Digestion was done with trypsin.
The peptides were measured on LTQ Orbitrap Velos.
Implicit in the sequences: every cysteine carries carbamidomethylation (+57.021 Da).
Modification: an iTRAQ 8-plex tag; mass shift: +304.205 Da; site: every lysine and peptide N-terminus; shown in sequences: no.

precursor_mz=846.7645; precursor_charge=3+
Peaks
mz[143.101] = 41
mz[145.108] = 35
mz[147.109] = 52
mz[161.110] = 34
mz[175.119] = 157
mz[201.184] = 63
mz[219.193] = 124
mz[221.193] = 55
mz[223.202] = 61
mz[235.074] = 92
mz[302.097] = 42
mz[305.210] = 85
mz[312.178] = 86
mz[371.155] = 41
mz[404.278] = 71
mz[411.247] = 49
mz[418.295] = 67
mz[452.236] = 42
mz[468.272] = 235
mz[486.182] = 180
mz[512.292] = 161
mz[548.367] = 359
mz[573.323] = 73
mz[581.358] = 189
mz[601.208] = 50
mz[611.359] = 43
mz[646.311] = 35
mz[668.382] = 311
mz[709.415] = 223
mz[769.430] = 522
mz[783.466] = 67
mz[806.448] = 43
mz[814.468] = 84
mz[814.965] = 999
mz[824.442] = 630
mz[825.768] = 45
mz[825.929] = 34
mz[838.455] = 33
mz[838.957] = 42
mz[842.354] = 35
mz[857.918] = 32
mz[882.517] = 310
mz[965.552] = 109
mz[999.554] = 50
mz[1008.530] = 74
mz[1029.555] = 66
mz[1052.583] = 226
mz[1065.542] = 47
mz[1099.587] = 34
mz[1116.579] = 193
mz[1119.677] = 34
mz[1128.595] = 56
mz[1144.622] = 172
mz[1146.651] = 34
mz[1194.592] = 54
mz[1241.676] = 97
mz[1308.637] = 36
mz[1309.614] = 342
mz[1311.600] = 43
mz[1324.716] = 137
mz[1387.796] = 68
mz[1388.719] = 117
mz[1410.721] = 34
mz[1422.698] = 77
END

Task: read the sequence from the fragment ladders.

From precursor m/z 846.7645 and charge 3+, the neutral mass comes to 2537.272 Da.

y series, reading in from the C-terminus, initial value water plus a proton (19.018):
y1 175.119: +156.101 = R
y2 312.178: +137.059 = H
y3 411.247: +99.069 = V
y4 512.292: +101.045 = T
y5 611.359: +99.067 = V
y6 668.382: +57.023 = G
y7 769.430: +101.048 = T
y8 882.517: +113.087 = L/I
y9 1029.555: +147.038 = M(+15.99)
y10 1116.579: +87.024 = S
How far from the last y ion to MH+? 1421.70 = a gap of unknown composition

b series, N-terminal residue first, counted from a proton (1.007):
b1 468.272: +467.265 = Y with the terminal +304.21
b2 581.358: +113.086 = L/I
b3 709.415: +128.057 = Q
b4 824.442: +115.027 = D
b6 1008.530: +184.088 = possibly P + S (order not shown)
b7 1065.542: +57.012 = G
b8 1194.592: +129.050 = E
b9 1309.614: +115.022 = D
b10 1422.698: +113.084 = L/I

So far the sequence reads YLQD<184.088>GEDLSM[Oxidation]LTGVTVHR, with masses in place of the unread parts. L is written for L/I.

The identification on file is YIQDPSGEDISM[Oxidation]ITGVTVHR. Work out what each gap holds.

184.088 Da is PS, whose residues add up to 184.085.
Whole peptide: calculated 2537.274 Da, measured 2537.272.

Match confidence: confident, 99%
Interpreted peaks: y1 (175.119); internal SM[Oxidation] (235.074); internal GED (302.097); whole tag (305.210); y2 (312.178); internal PSGE (371.155); y3 (411.247); b1 (468.272); internal PSGED (486.182); y4 (512.292); b2 (581.358); y5 (611.359); y6 (668.382); b3 (709.415); y7 (769.430); b4 (824.442); y16++ (857.918); y8 (882.517); y9-CH4SO (965.552); b6 (1008.530); y9 (1029.555); y10-CH4SO (1052.583); b7 (1065.542); y10 (1116.579); b8 (1194.592); b9 (1309.614); b10 (1422.698)